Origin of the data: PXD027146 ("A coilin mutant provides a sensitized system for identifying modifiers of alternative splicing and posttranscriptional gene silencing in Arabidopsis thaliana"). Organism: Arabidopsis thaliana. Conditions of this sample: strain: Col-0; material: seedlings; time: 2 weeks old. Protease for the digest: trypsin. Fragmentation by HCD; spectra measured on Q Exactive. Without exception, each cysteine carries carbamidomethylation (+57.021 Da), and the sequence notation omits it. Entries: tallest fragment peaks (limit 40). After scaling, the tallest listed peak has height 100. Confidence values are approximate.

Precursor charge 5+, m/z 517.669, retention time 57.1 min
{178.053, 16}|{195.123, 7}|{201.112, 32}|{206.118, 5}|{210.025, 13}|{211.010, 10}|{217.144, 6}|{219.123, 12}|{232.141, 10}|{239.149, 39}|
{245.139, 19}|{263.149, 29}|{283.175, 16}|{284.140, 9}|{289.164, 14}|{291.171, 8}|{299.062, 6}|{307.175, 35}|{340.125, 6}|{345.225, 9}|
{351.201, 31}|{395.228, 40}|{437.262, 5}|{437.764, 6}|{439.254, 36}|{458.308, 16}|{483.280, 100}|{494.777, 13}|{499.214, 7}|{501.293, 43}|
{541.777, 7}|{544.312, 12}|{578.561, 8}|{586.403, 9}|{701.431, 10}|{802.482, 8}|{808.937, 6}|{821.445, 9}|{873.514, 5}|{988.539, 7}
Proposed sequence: ASDHVNTDKPWFVVDATDKILGR
How sure: fairly high
Modified residues: none
Calculated monoisotopic mass: 2583.3082 Da
From protein: Large ribosomal subunit protein uL13c (RPL13, Q9SYL9)
Taxon: Arabidopsis thaliana
Interpreted peaks:
232.141	y(2)
345.225	y(3)
437.262	y(8)(2+)
437.764	y(8)(2+)+i
458.308	y(4)
494.777	y(9)(2+)
544.312	y(10)(2+)
586.403	y(5)
701.431	y(6)
802.482	y(7)
808.937	y(14)(2+)
873.514	y(8)
988.539	y(9)